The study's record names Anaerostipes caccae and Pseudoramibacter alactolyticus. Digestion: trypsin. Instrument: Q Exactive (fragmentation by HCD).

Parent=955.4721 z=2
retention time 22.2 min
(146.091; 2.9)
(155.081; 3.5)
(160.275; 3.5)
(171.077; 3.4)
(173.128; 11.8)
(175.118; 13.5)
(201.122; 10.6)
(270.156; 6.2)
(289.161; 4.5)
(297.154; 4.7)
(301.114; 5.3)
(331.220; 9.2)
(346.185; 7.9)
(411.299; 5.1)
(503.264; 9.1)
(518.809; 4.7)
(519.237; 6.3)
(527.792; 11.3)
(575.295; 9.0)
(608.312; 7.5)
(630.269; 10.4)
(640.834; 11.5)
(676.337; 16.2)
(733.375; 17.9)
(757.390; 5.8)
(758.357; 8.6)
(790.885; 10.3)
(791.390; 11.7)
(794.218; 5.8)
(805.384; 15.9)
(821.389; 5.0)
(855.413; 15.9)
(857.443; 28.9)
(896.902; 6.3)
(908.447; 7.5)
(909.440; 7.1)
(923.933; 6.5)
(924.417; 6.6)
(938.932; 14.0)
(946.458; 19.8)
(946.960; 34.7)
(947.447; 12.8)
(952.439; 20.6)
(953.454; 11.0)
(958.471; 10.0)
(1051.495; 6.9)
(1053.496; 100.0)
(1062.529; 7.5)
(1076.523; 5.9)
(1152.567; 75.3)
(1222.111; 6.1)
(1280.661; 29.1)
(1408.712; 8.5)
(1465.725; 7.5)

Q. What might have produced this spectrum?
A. SLEDGQKVTFETTQGNR [99%]

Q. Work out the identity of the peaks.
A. 173.128 a(2), 175.118 y(1), 201.122 b(2), 289.161 y(2), 301.114 int. DGQ, 346.185 y(3), 575.295 y(5), 630.269 b(6), 640.834 y(11)^2, 676.337 y(6), 733.375 y(13)^2, 758.357 b(7), 790.885 y(14)^2, 791.390 y(14)^2 isotope, 805.384 y(7), 855.413 y(15)^2, 857.443 b(8), 946.458 parent-18^2, 946.960 parent-17^2, 952.439 y(8), 958.471 b(9), 1053.496 y(9), 1152.567 y(10), 1280.661 y(11), 1408.712 y(12), 1465.725 y(13)